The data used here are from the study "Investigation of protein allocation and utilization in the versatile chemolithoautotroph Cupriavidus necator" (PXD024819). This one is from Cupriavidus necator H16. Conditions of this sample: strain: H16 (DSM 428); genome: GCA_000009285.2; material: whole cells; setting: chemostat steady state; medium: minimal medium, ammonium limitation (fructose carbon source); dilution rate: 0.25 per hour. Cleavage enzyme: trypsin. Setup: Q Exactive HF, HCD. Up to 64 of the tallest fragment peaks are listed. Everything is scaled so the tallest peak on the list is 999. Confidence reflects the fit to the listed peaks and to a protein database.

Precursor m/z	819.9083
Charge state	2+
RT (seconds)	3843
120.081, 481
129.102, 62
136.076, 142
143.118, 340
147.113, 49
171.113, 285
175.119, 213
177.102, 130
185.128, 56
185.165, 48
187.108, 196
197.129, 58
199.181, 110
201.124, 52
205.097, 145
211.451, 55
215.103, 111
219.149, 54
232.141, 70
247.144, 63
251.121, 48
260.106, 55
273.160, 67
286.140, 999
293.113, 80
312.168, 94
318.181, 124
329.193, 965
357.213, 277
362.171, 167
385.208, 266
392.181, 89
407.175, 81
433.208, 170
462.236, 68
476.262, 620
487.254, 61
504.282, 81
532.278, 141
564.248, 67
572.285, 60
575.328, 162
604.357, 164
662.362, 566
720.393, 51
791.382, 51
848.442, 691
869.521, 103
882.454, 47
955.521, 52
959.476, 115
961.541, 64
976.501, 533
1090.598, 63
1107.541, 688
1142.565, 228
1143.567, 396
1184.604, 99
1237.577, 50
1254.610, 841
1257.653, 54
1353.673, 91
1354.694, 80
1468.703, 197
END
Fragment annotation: 175.119 y1+ | 232.141 y2+ | 329.193 y3+ | 476.262 y4+ | 575.328 y5+ | 662.362 y6+ | 848.442 y7+ | 976.501 y8+ | 1107.541 y9+ | 1254.610 y10+ | 1353.673 y11+ | 1468.703 y12+ | 171.113 b2+ | 286.140 b3+ | 385.208 b4+ | 532.278 b5+ | 791.382 b7+ | 312.168 y3-NH3+ | 959.476 y8-NH3+ | 1237.577 y10-NH3+ | 143.118 a2+ | 357.213 a4+ | 504.282 a5+ | 187.108 int. SV | 215.103 int. VD | 219.149 int. VF-CO | 247.144 int. VF | 260.106 int. MQ | 362.171 int. DVF | 407.175 int. FMQ | 120.081 imm(F)
Proposed sequence: AVDVFMQWSVFPGR (prob. 99%)
Mods: none
Molecular formula: C77H111N19O19S
Theoretical neutral mass: 1637.8024 Da
Matched intensity: 75%
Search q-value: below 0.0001
Neutral mass: 1637.802 Da